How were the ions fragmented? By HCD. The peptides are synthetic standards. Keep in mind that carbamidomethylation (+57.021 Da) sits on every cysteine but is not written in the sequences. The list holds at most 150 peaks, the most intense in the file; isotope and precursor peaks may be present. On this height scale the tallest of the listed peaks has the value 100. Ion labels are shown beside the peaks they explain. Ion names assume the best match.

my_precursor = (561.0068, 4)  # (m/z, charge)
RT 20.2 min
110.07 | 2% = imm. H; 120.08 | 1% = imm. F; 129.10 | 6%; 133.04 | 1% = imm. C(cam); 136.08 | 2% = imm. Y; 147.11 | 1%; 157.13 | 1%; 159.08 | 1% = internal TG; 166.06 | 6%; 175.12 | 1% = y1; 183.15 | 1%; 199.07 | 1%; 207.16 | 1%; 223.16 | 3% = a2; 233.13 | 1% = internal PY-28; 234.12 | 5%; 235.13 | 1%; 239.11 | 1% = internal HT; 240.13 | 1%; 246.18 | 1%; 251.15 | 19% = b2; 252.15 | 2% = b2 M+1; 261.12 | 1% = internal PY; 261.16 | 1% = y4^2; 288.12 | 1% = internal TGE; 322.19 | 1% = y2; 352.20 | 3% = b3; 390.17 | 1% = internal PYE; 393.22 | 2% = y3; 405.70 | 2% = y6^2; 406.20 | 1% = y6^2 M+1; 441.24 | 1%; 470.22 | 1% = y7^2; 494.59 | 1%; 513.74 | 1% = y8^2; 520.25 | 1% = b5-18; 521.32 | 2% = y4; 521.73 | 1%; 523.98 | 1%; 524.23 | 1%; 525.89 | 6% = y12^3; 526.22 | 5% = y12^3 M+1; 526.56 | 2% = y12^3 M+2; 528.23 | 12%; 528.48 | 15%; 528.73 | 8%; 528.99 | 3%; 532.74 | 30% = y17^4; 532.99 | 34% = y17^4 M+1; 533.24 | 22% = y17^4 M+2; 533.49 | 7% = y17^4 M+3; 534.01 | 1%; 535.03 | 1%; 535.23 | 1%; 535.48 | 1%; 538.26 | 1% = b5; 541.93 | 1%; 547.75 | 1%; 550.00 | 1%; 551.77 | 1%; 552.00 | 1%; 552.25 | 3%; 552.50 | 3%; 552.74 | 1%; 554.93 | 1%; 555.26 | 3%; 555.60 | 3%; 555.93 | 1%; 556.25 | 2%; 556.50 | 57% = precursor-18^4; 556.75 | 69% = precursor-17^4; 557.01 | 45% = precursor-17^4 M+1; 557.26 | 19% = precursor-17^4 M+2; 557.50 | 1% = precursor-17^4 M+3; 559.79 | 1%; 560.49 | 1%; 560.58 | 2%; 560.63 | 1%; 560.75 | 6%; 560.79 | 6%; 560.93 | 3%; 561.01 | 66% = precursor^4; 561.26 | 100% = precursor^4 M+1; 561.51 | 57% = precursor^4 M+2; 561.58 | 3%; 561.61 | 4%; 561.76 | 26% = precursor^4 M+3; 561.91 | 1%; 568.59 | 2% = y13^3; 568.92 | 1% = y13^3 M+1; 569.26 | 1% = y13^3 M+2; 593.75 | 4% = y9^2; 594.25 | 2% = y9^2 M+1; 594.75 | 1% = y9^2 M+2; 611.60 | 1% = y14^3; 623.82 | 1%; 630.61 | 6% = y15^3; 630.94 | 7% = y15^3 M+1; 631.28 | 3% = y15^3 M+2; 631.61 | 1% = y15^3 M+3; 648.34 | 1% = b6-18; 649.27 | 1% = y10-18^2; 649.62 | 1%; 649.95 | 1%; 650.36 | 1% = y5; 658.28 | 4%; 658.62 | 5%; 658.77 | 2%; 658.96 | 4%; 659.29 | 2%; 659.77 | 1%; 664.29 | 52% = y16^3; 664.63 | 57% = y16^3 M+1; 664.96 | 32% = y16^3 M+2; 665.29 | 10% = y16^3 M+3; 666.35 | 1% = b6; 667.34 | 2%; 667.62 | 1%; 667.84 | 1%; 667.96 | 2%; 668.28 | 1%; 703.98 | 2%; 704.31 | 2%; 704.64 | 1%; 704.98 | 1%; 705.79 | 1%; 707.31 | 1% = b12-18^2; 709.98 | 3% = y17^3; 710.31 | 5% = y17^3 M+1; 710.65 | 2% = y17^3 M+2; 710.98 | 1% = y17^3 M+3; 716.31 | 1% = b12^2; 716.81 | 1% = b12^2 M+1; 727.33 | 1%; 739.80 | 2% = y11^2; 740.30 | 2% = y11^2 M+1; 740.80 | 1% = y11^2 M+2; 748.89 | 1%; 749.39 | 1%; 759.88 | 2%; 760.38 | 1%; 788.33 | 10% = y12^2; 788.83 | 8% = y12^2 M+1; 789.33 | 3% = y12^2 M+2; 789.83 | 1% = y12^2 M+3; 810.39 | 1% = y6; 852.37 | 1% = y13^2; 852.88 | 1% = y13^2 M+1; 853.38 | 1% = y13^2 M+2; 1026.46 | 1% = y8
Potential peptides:
* IHTGEKPYECSECEKAFR [99%]
PTMs: only the fixed ones
Calculated monoisotopic mass: 2239.9990 Da
Backbone bonds with an ion: 16 of 17
Measured neutral mass: 2239.998 Da
Residues whose order the peaks leave open: Y8-E9